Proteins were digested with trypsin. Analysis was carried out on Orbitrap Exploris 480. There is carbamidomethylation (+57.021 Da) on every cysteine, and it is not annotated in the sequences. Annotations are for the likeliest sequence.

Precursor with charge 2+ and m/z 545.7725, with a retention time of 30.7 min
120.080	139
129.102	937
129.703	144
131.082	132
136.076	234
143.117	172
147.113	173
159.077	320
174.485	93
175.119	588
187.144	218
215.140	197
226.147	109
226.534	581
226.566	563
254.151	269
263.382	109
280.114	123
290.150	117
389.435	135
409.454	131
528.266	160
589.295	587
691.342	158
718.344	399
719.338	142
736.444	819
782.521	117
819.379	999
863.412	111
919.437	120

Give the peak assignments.
y1 +R: 175.119
y2 +D: 290.150
y5 +GLE: 589.295
y6 +E: 718.344
y7 +T: 819.379
b2 +GT: 159.077
b3-18: 254.151
a2: 131.082

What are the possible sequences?
GTITEGLEDR - confident

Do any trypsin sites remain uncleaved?
Count: 0.

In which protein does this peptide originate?
assimilatory sulfite reductase (NADPH) (FOMPIDRAFT_1049163, S8E7B9, Fomitopsis schrenkii), residues 905 to 914.